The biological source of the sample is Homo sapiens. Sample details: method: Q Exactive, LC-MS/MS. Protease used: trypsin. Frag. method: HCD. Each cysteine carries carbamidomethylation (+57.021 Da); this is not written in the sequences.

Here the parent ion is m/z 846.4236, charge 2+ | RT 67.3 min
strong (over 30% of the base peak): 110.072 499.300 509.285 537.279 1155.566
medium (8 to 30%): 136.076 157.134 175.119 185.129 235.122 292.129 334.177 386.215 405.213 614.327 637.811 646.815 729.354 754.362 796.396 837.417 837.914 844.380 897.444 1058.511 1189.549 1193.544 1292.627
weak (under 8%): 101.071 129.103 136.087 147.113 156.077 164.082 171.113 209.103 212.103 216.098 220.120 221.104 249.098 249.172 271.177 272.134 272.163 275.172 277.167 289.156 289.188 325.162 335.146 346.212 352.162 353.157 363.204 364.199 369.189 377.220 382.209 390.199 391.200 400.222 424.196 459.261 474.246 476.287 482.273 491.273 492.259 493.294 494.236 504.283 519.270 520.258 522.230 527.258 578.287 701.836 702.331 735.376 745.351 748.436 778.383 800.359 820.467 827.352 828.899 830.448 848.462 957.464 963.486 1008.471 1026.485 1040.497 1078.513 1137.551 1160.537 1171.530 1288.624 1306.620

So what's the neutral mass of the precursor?
It comes to 1690.833 Da, via (m/z − 1.00728) × 2.

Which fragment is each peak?
175.119 = y1 +R; 386.215 = y3 +PN; 499.300 = y4 +L; 614.327 = y5 +D; 729.354 = y6 +D; 844.380 = y7 +N[+0.9840]; 957.464 = y8 +L; 1058.511 = y9 +T; 1155.566 = y10 +P; 578.287 = y10^2; 1292.627 = y11 +H; 646.815 = y11^2; 754.362 = y13^2 +SQ; 185.129 = b2 +AL; 272.163 = b3 +S; 400.222 = b4 +Q; 537.279 = b5 +H; 735.376 = b7 +PT; 848.462 = b8 +L; 963.486 = b9 +N[+0.9840]; 1078.513 = b10 +D; 1193.544 = b11 +D; 1306.620 = b12 +L; 272.134 = y2-17; 369.189 = y3-17; 482.273 = y4-17; 827.352 = y7-17; 1040.497 = y9-18; 1137.551 = y10-18; 637.811 = y11-18^2; 701.836 = y12-18^2; 745.351 = y13-18^2; 382.209 = b4-18; 519.270 = b5-18; 830.448 = b8-18; 1288.624 = b12-18; 157.134 = a2; 509.285 = a5; 820.467 = a8; 837.417 = parent-18^2; 837.914 = parent-17^2; 212.103 = internal-PN; 216.098 = internal-SQ; 235.122 = internal-HP; 335.146 = internal-SQH-18; 353.157 = internal-SQH; 101.071 = Q immonium; 110.072 = H immonium

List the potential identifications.
ALSQHPTLN[+0.9840]DDLPNR
Match confidence: 99%

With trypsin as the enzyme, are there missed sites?
Zero missed sites.

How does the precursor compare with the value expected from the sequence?
Referenced to the computed m/z of 846.4210, the error is +3.1 ppm.

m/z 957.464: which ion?
The m/z 957.464 peak is y8, meaning the last 8 residues (LNDDLPNR), charge 1+.